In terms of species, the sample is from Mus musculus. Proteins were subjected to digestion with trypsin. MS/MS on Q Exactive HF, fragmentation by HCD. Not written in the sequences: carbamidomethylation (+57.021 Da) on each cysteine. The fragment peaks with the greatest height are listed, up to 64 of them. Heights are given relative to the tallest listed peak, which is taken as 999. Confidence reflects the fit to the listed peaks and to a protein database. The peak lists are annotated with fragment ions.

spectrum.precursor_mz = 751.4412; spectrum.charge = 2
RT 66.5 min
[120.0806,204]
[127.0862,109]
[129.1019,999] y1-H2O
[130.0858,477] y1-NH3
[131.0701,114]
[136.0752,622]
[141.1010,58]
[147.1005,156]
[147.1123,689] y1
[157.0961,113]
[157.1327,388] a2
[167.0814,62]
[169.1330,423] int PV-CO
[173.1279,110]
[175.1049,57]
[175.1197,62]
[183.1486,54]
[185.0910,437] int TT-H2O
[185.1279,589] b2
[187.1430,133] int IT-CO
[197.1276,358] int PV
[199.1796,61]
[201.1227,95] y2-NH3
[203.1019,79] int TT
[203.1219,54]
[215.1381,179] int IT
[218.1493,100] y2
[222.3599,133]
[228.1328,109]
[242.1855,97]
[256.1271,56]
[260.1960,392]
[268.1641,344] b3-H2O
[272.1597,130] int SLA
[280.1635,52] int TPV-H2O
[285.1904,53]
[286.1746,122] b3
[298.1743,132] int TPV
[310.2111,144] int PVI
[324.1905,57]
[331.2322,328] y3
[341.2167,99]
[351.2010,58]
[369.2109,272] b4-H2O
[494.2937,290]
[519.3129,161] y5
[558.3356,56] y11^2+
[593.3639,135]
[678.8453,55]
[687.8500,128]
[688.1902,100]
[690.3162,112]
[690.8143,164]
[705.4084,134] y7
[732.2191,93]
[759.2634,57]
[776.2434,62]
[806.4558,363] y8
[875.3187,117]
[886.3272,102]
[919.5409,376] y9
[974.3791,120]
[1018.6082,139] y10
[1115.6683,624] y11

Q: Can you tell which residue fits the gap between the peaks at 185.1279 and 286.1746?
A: The observed gap, 101.0467, agrees with the residue mass of threonine (T), 101.0477.

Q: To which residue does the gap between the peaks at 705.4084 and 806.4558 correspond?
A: With a residue mass of 101.0477, threonine (T) matches the gap of 101.0474.

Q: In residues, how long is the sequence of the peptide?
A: 15 residues.

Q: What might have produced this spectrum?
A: IATTPVITSVTSLAK (99%)